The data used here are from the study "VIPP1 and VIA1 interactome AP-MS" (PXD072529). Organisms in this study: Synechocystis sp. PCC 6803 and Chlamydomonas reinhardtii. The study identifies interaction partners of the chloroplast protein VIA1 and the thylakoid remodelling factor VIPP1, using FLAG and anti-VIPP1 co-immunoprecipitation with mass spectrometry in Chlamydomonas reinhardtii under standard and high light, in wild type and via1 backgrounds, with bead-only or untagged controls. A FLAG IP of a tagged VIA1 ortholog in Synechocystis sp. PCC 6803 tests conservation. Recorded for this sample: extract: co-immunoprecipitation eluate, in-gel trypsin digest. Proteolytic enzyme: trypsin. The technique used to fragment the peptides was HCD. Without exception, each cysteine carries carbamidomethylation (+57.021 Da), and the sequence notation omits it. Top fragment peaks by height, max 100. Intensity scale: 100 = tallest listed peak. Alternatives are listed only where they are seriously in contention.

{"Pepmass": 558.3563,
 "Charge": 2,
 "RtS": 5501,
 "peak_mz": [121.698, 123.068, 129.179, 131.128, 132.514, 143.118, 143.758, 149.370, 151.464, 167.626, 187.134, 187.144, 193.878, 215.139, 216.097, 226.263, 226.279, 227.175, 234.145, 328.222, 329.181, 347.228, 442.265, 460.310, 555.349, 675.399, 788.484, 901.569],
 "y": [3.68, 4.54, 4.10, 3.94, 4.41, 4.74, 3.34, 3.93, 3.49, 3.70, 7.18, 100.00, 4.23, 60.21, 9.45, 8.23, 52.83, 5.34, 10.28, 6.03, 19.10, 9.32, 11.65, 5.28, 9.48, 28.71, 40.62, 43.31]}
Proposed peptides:
#1 TLILSQLLSK [0.99]
Formula: C51H94N12O15 | Calculated monoisotopic mass: 1114.6962 Da | Precursor mass error: +1.7 ppm | Matched intensity: 74% | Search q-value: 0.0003 | Protein match: Small ribosomal subunit protein uS2c (rps2, A0A218N8X3) | Residues whose order the peaks leave open: T1-L2, S5-Q6, S9-K10
Ion assignments:
y2: 234.145
y3: 347.228
y4: 460.310
y6: 675.399
y7: 788.484
y8: 901.569
b2: 215.139
b3: 328.222
a2: 187.144
internal SQ: 216.097
internal LI: 227.175
internal LSQ: 329.181
internal ILSQ: 442.265